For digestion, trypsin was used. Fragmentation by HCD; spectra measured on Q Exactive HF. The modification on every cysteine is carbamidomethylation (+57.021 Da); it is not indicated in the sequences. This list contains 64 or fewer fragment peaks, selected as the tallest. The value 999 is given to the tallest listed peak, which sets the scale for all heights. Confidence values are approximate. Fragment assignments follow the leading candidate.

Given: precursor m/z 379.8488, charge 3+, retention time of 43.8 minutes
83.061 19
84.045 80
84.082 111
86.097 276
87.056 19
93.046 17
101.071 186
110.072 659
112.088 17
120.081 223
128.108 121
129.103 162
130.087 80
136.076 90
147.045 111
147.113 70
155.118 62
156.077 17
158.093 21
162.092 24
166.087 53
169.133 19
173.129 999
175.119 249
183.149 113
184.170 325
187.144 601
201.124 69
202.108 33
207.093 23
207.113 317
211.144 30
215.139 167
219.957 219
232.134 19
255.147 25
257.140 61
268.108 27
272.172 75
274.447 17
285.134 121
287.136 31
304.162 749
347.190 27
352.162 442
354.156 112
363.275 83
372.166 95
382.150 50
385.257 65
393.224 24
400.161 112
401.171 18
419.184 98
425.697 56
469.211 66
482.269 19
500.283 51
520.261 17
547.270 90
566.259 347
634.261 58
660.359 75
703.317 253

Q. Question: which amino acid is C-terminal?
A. Arginine (R).

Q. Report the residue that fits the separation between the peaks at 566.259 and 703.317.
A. gap=137.058; residue=histidine (H); residue mass=137.059

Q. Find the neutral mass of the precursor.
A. Result 1136.525 Da; calc: (m/z − 1.00728) × 3.

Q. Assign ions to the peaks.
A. 175.119: y1+ +R, 304.162: y2+ +E, 566.259: y4+ +FD, 703.317: y5+ +H, 352.162: y5++, 425.697: y6++ +F, 469.211: y7++ +S, 201.124: b2+ +TV, 158.093: y1-NH3+, 287.136: y2-NH3+, 173.129: a2+, 257.140: FH-CO internal, 285.134: FH internal, 354.156: SFH-H2O internal, 372.166: SFH internal, 400.161: HFD internal, 84.045: E-H2O immonium, 110.072: H immonium, 112.088: R-NH3 immonium, 120.081: F immonium

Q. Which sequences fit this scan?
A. TVSFHFDER (prob. 0.99)

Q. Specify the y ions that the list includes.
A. y1, y2, y4, y5, y6 and y7.

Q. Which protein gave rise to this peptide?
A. Uncharacterized protein, isoform G (CG6239, M9NE59), residues 765 to 773.

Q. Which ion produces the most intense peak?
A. The ion a2+ accounts for m/z 173.129: the first 2 residues (TV), charge 1+, minus CO.